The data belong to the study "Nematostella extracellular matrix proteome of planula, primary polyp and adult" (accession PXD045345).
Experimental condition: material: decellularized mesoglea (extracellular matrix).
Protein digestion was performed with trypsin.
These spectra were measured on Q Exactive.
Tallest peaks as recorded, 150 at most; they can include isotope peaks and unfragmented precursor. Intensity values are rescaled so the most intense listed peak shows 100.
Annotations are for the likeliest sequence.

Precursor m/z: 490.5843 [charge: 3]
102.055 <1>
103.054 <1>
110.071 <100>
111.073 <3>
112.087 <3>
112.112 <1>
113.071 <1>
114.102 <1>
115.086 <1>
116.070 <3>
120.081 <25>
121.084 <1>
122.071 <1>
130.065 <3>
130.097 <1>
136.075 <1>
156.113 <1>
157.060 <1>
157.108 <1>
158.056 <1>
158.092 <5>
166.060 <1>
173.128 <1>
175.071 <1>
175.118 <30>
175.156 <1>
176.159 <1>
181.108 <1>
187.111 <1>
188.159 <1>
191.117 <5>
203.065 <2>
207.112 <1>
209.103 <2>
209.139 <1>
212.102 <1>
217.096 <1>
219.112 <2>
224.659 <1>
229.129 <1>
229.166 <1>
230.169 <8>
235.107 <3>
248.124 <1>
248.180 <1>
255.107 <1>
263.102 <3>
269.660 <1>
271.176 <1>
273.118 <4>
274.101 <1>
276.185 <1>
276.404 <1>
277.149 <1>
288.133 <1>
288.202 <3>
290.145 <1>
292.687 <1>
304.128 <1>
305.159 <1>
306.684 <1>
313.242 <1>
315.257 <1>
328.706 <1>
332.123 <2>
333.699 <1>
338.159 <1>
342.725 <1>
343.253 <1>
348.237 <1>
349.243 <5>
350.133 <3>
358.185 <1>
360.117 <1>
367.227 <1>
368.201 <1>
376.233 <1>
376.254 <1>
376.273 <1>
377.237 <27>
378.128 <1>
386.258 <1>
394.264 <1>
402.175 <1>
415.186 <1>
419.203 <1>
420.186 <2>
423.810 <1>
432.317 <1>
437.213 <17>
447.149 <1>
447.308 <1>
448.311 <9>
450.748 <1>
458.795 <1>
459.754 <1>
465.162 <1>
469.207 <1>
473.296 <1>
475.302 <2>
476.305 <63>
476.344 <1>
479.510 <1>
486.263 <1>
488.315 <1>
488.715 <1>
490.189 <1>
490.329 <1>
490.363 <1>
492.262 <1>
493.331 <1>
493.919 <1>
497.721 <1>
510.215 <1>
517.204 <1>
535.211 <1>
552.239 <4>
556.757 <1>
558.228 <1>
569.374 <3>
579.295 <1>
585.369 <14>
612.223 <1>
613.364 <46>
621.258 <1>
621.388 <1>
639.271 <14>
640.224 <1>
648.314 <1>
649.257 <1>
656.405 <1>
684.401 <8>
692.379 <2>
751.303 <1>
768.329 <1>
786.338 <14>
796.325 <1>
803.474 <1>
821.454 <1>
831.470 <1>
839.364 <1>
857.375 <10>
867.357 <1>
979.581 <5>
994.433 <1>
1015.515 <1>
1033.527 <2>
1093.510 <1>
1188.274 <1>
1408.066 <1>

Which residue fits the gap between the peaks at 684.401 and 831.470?
Peak-to-peak difference 147.069; matches phenylalanine (F), residue mass 147.068.

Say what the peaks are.
110.071 H immonium, 111.073 H immonium 13C, 112.087 R-NH3 immonium, 120.081 F immonium, 121.084 F immonium 13C, 157.108 y(1)-H2O, 158.092 y(1)-NH3, 175.071 int SD-CO, 175.118 y(1), 181.108 int HA-CO, 203.065 int SD, 207.112 int FS-CO, 209.103 int HA, 217.096 int FS-H2O, 219.112 y(3)(2+), 230.169 intact tag, 235.107 int FS, 263.102 int DF, 273.118 y(2)-NH3, 290.145 y(2), 332.123 int FSD-H2O, 333.699 b(4)-H2O(2+), 349.243 a(1), 350.133 int FSD, 377.237 b(1), 378.128 int DFD, 419.203 y(3)-H2O, 420.186 y(3)-NH3, 437.213 y(3), 448.311 a(2), 450.748 b(6)-H2O(2+), 459.754 b(6)(2+), 465.162 int SDFD, 476.305 b(2), 488.715 y(8)-H2O(2+), 497.721 y(8)(2+), 535.211 y(4)-NH3, 552.239 y(4), 585.369 a(3), 613.364 b(3), 621.258 y(5)-H2O, 639.271 y(5), 648.314 b(9)(2+), 656.405 a(4), 684.401 b(4), 768.329 y(6)-H2O, 786.338 y(6), 803.474 a(5), 831.470 b(5), 839.364 y(7)-H2O, 857.375 y(7), 994.433 y(8), 1015.515 b(7)-H2O, 1033.527 b(7), 1093.510 y(9)

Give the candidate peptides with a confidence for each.
[TMT6plex]-FVHAFSDFDR
Match confidence: 0.99

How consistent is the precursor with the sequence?
m/z (calc) = 490.5840; error = +0.6 ppm.

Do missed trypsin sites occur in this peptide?
No.